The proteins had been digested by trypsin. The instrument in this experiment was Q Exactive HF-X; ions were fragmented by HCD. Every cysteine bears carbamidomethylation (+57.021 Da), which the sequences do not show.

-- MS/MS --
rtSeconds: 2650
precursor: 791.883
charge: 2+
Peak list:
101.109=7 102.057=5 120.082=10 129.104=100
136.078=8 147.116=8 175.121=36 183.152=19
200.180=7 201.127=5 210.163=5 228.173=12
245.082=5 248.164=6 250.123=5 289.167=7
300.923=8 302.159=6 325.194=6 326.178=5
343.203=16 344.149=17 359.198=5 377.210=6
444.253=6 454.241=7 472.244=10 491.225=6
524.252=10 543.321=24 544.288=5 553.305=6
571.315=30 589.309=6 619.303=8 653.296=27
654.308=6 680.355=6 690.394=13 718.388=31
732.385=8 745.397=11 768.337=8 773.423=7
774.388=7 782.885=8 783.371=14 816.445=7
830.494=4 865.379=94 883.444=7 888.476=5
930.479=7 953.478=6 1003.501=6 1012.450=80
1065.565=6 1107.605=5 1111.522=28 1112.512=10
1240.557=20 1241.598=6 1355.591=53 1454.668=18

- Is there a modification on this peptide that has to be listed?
  No, there is none to report.

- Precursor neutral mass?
  By the relation M = (m/z − 1.00728) × 2, M is 1581.751 Da.

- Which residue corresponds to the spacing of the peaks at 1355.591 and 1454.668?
  Observed 99.077, residue mass 99.068, matched to valine (V).

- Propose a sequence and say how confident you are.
  1. KVDEVFPDESFDR [0.99]

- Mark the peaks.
  865.38,y7
1012.45,y8
1355.59,y11
175.12,y1
718.39,b6
571.32,b5
1111.52,y9
653.30,y5
543.32,a5
1240.56,y10
1454.67,y12
344.15,int. VDE
343.20,b3
783.37,parent-17^2
690.39,a6
228.17,b2
120.08,F immonium
472.24,b4
524.25,y4
101.11,a1
200.18,a2
553.31,b5-18
444.25,a4
325.19,b3-18
102.06,E immonium
245.08,int. DE
210.16,b2-18
326.18,b3-17

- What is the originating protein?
  16S rRNA (cytosine(967)-C(5))-methyltransferase (rsmB, A0AAW9JV06, Carnobacterium maltaromaticum), residues 331 to 343.